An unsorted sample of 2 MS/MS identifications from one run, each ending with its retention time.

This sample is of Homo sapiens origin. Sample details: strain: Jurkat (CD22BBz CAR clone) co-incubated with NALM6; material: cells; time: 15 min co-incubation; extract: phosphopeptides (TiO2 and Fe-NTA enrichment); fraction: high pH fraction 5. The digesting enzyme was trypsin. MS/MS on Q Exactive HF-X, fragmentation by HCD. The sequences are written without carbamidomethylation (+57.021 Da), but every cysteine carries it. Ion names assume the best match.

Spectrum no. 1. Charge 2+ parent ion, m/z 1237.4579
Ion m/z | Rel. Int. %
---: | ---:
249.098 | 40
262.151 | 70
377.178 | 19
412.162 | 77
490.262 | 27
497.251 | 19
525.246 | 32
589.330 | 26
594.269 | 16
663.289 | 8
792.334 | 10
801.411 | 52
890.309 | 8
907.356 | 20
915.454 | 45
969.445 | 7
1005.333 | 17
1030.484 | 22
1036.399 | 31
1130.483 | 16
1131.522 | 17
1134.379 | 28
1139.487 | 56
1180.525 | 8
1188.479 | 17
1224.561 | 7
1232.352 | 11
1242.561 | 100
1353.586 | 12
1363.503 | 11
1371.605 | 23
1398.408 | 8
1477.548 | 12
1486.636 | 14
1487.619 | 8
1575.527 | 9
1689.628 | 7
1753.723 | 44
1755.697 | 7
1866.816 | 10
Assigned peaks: 262.151 = y2 +SR | 377.178 = y3 +D | 490.262 = y4 +L | 589.330 = y5 +V | 801.411 = y7 +PD | 915.454 = y8 +N | 1030.484 = y9 +D | 1242.561 = y11 +PD | 1371.605 = y12 +E | 1486.636 = y13 +D | 249.098 = b2 +(-17.03)-QH | 412.162 = b3 +Y | 525.246 = b4 +L | 1232.352 = b9 | 1224.561 = y11-H2O | 1353.586 = y12-H2O | 594.269 = b5-H3PO4 | 890.309 = b7-H3PO4 | 1005.333 = b8-H3PO4 | 1134.379 = b9-H3PO4 | 1575.527 = b13-H3PO4 | 497.251 = a4 | 1188.479 = parent-H3PO4^2
Proposed peptide: (-17.03)-QHYLS(+79.97)S(+79.97)EDEPDDNPDVLDSR
Probability: 0.99
Other candidates: none found
Eluted at 94.1 min

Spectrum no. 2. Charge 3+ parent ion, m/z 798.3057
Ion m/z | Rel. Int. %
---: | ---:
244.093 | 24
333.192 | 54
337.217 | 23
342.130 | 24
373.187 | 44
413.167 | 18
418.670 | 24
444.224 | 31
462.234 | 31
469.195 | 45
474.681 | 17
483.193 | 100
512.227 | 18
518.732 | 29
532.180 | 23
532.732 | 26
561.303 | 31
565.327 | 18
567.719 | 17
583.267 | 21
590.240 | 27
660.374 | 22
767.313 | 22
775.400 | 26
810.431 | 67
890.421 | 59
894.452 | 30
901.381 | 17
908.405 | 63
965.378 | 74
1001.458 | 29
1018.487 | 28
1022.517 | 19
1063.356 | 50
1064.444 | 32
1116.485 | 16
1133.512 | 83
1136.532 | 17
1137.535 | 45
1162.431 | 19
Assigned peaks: 333.192 = y2 +WK | 462.234 = y3 +E | 561.303 = y4 +V | 660.374 = y5 +V | 775.400 = y6 +D | 890.421 = y7 +D | 1018.487 = y8 +Q | 1133.512 = y9 +D | 512.227 = b4 | 583.267 = b5 +A | 444.224 = y3-H2O | 1001.458 = y8-NH3 | 1116.485 = y9-NH3 | 767.313 = b7-H3PO4 | 1063.356 = b9-H3PO4 | 532.180 = b9-H3PO4^2 | 1162.431 = b10-H3PO4 | 244.093 = int. DQ
Proposed peptide: LM(+15.99)HNAS(+79.97)DS(+79.97)EVDQDDVVEWK
Probability: 0.99
Other candidates: none found
Eluted at 74.8 min